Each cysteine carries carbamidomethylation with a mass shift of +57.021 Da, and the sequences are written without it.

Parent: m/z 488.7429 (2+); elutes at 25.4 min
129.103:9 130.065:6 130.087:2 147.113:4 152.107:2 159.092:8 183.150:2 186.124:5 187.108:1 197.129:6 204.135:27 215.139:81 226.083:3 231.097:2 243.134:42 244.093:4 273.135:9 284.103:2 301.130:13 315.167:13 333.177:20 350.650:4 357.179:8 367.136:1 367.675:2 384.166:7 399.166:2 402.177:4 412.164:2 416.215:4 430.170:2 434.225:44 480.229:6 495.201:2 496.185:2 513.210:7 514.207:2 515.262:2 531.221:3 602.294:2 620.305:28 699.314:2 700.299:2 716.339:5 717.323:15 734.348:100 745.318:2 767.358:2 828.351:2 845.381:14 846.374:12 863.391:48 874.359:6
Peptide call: LENWTEGK [0.99]
Modified residues: none; Chemical formula: C43H65N11O15; Monoisotopic mass: 975.4662 Da; Mass error: +5.2 ppm; Explained intensity: 89%; Cleavages seen: 7 of 7; Protein: Ethylmalonyl-CoA decarboxylase (ECHDC1, Q9NTX5); Protein's organism: Homo sapiens; Measured neutral mass: 975.471 Da
Ion assignments: y1-H2O (129.10); y1-NH3 (130.09); y1 (147.11); Imm-W (159.09); y2-H2O (186.12); y2-NH3 (187.11); y2 (204.14); a2 (215.14); EN-H2O internal (226.08); TE internal (231.10); b2 (243.13); EN internal (244.09); NW-CO internal (273.14); NW internal (301.13); y3-H2O (315.17); y3 (333.18); b3 (357.18); y6++ (367.68); NWT-H2O internal (384.17); NWT internal (402.18); ENW-H2O internal (412.16); y4-H2O (416.22); ENW internal (430.17); y4 (434.23); precursor-NH3++ (480.23); ENWT internal (531.22); y5-H2O (602.29); y5 (620.31); y6-H2O (716.34); y6-NH3 (717.32); y6 (734.35); y7-H2O (845.38); y7 (863.39)

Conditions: organism=Homo sapiens. Fragmented by HCD.